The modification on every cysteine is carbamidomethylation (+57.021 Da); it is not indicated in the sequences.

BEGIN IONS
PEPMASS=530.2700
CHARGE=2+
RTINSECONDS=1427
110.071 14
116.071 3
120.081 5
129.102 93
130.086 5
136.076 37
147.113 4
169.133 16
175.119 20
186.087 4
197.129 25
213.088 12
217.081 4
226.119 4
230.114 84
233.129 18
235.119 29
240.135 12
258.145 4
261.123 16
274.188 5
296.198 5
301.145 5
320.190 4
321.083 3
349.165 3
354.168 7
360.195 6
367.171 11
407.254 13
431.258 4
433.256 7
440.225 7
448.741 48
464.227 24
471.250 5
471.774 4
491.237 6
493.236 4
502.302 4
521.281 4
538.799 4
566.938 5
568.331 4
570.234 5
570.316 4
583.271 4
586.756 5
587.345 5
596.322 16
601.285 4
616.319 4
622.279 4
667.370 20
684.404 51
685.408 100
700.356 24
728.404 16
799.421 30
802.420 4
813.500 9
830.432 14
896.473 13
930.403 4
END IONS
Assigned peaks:
110.071	imm H
136.076	imm Y
169.133	int. PV-CO
197.129	int. PV
213.088	y2-NH3+
230.114	y2+
233.129	a2+
235.119	int. HP
261.123	b2+
296.198	int. PVV
301.145	y5++
349.165	y3-H2O+
360.195	b3+
367.171	y3+
433.256	int. PVVH
440.225	y8-NH3++
448.741	y8++
464.227	y4+
471.250	int. VHPH
596.322	b5+
601.285	y5+
667.370	int. PVVHPH
700.356	y6+
799.421	y7+
830.432	b7+
896.473	y8+
Sequence: YPVVHPHPN (0.90)
Modifications: none
Elemental formula: C50H70N14O12
Calculated monoisotopic mass: 1058.5298 Da
Error: -4.1 ppm
Explained intensity: 53%
From protein: Hyaluronan and proteoglycan link protein 3 (HAPLN3, Q96S86)
Taxon: Homo sapiens
Precursor neutral mass: 1058.525 Da

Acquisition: Organism(s): Homo sapiens. Fragmented using HCD.